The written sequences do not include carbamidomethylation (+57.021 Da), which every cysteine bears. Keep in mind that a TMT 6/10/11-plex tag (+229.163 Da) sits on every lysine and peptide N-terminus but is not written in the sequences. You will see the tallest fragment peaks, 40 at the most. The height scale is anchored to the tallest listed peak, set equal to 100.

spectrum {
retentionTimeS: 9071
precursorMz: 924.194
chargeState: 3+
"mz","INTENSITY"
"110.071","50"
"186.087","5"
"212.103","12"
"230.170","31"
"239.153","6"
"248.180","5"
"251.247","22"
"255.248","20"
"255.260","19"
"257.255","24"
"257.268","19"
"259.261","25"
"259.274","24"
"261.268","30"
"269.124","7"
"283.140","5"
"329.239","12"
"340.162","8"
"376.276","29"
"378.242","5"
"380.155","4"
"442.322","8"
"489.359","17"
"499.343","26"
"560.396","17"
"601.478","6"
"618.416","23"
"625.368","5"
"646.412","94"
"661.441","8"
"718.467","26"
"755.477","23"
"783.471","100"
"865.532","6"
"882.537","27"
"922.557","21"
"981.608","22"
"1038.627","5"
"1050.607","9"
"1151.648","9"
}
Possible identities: {"VIGFHVVGPNAGEITQGFGTAIK": "high"}
Modifications: only the fixed ones
Elemental formula: C122[13C]8H206N30[15N]2O34
Monoisotopic mass: 2769.5583 Da
Explained intensity: 73%
Bond coverage: 17 of 22
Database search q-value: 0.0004
Source protein: thioredoxin-disulfide reductase (NADPH) (MGAL_10B081828, A0A8B6BUY9)
Taxon: Mytilus galloprovincialis
Observed mass: 2769.560 Da
What each peak is: b5 783.471, b4 646.412, immonium H 110.071, intact tag 230.170, y1 376.276, b6 882.537, y5 718.467, b3 499.343, a4 618.416, a5 755.477, b7 981.608, y7 922.557, y2 489.359, y3 560.396, b1 329.239, int. PN 212.103, y8 1050.607, b2 442.322, int. GPNA 340.162, y4 661.441, int. GPN 269.124, y6 865.532, b8 1038.627, int. NA 186.087, int. PNA 283.140, b10²⁺ 625.368

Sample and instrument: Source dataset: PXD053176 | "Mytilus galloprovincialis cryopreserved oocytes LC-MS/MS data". Biological source: Mytilus galloprovincialis. Digestion: trypsin. Data were collected on LTQ Orbitrap Elite.